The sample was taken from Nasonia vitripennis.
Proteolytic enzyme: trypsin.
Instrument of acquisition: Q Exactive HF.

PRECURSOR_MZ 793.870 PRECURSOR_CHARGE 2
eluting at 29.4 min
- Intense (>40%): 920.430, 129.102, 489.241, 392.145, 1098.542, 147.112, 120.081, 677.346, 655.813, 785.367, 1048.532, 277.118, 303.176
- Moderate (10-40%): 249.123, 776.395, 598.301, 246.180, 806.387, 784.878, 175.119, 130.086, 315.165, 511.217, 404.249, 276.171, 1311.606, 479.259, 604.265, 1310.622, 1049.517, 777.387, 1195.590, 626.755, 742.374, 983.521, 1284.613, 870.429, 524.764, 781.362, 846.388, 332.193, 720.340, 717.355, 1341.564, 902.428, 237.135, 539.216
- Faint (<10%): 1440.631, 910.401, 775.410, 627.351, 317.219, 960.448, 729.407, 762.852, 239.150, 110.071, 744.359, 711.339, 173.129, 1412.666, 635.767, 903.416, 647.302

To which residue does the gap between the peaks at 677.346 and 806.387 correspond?
It works out to 129.041, which fits glutamate (E) (residue mass 129.043).

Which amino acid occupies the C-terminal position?
Lysine, K.

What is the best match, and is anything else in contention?
FEDFKNEGSESAVK
Confidence: 99%

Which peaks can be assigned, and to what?
- 120.08: immonium F
- 129.10: y1-H2O+
- 130.09: y1-NH3+
- 147.11: y1+
- 246.18: y2+
- 249.12: a2+
- 276.17: int(FK)
- 277.12: b2+
- 317.22: y3+
- 392.15: b3+
- 404.25: y4+
- 511.22: a4+
- 524.76: y10++
- 539.22: b4+
- 598.30: y11++
- 626.76: b11-H2O++
- 635.77: b11++
- 647.30: y12-NH3++
- 655.81: y12++
- 677.35: y7+
- 711.34: y13-H2O++
- 720.34: y13++
- 781.36: b6+
- 784.88: p-H2O++
- 785.37: p-NH3++
- 806.39: y8+
- 902.43: y9-H2O+
- 903.42: y9-NH3+
- 910.40: b7+
- 920.43: y9+
- 1048.53: y10+
- 1195.59: y11+
- 1310.62: y12+
- 1341.56: b12+
- 1440.63: b13+